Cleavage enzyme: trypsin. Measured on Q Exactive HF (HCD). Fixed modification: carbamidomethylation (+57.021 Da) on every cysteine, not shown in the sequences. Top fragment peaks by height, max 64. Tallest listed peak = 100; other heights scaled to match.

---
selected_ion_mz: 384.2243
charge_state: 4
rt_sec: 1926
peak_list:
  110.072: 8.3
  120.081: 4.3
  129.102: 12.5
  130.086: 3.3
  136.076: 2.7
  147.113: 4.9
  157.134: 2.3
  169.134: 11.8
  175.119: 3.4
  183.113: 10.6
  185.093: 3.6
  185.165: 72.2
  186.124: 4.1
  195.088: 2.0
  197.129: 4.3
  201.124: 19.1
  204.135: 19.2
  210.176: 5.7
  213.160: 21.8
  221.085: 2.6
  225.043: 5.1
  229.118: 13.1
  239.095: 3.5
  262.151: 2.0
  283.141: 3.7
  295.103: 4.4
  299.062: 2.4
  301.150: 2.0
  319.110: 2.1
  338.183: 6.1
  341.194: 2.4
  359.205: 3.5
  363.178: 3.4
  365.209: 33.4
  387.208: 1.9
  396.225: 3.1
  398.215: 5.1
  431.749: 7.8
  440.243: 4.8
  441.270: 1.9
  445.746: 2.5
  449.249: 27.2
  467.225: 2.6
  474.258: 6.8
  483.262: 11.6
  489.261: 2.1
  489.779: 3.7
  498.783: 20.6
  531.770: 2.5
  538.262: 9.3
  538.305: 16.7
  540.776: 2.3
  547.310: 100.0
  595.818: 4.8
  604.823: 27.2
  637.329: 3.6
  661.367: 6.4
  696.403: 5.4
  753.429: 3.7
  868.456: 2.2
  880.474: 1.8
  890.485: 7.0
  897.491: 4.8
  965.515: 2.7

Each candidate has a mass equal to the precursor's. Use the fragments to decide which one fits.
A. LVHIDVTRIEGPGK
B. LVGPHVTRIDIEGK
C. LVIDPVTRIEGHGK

LVIDPVTRIEGHGK, candidate C. The b and y ion matches total 4 for A, 4 for B and 13 for C.

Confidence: high, 99%
Fragment assignments: y(10)²⁺ at 547.310, a(2) at 185.165, y(10)³⁺ at 365.209, y(11)²⁺ at 604.823, y(8)²⁺ at 449.249, b(2) at 213.160, y(9)²⁺ at 498.783, y(2) at 204.135, internal VT at 201.124, y(10)-H2O²⁺ at 538.305, internal ID at 229.118, y(1)-H2O at 129.102, internal PV-CO at 169.134, internal VT-H2O at 183.113, Imm-H at 110.072, y(12)²⁺ at 661.367, internal PVTRIE at 696.403, y(4) at 398.215, y(1) at 147.113, y(8)-H2O²⁺ at 440.243, y(8) at 897.491, y(11)-H2O²⁺ at 595.818, internal PV at 197.129, y(2)-H2O at 186.124, y(9)-H2O²⁺ at 489.779, y(1)-NH3 at 130.086, y(3) at 341.194, internal GH at 195.088, b(4) at 441.270